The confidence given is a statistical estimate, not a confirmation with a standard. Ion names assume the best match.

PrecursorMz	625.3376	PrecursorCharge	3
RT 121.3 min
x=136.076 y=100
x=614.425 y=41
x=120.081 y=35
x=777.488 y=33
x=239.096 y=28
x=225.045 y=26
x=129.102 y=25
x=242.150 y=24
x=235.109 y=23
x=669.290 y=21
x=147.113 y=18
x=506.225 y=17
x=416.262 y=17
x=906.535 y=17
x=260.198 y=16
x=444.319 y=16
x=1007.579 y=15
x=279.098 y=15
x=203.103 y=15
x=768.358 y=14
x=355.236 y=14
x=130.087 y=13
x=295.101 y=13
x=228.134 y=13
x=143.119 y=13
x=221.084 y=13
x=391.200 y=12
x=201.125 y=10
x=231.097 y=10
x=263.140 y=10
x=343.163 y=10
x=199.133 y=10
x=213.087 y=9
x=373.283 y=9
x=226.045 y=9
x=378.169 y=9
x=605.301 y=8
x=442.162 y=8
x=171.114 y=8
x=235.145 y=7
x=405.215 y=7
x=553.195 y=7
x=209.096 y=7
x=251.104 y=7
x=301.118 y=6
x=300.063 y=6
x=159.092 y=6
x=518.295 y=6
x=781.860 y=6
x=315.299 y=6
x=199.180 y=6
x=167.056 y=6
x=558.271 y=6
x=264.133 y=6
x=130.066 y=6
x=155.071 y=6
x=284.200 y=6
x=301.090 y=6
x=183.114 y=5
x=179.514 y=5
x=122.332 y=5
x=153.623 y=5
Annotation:
mz,ion
147.113,y1
260.198,y2
373.283,y3
444.319,y4
614.425,y6
777.488,y7
906.535,y8
1007.579,y9
279.098,b2
378.169,b3
506.225,b4
669.290,b5
768.358,b6
129.102,y1-H2O
130.087,y1-NH3
251.104,a2
143.119,int(GI-CO)
171.114,int(GI)
183.114,int(VT-H2O)
201.125,int(VT)
203.103,int(TE-CO)
213.087,int(TE-H2O)
228.134,int(VQ)
231.097,int(TE)
235.145,int(YV-CO)
242.150,int(GIA)
263.140,int(YV)
343.163,int(DVQ)
355.236,int(GIAL)
391.200,int(VQY)
405.215,int(YGIA)
136.076,imm. Y
Rank 1: YDVQYVVTEYGIALLK
Match probability: 99%
Elemental formula: C89H136N18O26
Theoretical neutral mass: 1872.9873 Da
Precursor mass error: +1.9 ppm
Intensity explained: 65%
Bond coverage: 13 of 15
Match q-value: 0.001

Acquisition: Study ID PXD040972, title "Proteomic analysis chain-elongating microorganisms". Experimental condition: organism: Clostridium kluyveri-dominated enrichment culture; material: cell pellet; medium: mineral medium. Protease for the digest: trypsin. The instrument was Q Exactive, and the fragmentation method was HCD.